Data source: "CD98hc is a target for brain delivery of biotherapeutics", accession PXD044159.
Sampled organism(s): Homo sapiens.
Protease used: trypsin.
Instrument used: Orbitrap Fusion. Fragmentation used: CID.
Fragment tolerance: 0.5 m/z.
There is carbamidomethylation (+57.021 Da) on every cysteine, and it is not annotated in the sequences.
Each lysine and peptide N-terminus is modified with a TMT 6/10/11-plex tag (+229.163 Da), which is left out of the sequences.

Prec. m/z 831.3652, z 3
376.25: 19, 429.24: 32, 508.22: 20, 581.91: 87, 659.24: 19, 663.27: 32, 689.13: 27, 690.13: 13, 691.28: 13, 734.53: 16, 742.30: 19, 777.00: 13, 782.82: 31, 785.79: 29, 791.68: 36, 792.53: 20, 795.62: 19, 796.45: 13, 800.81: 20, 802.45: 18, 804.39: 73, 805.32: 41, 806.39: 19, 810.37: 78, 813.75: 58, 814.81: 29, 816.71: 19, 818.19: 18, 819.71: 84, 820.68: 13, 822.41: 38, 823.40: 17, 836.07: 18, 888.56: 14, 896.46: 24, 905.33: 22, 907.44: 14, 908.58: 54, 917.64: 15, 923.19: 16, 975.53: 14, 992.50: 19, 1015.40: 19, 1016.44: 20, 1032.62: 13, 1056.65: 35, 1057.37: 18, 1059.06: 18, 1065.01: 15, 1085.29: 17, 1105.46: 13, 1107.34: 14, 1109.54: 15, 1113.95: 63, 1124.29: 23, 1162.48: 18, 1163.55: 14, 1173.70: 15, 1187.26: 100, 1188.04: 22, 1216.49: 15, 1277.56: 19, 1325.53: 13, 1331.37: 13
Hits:
1. AQPYDPNFYDETYDYGGFT (very likely, 90%)
Modifications: only the fixed ones; Elemental formula: C113[13C]4H151N22[15N]O38; Calculated monoisotopic mass: 2491.0695 Da; Error: +1.7 ppm; Bonds covered: 12 of 18; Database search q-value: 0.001; Protein's organism: Homo sapiens; Measured neutral mass: 2491.074 Da; Termini: one end was not made by the enzyme
Identified fragments:
429.24,b2
508.22,b3-H2O or b7^2+
581.91,b8^2+
659.24,y6
663.27,b9^2+
804.39,b5
805.32,b5 isotope
822.41,y7
823.40,y7 isotope
836.07,b12^2+
905.33,y8-H2O
908.58,b13-H2O^2+
917.64,b13^2+
923.19,y8
1015.40,b7
1056.65,b15^2+
1085.29,b16^2+
1113.95,b17^2+
1162.48,b8
1163.55,b8 isotope
1187.26,b18^2+
1325.53,b9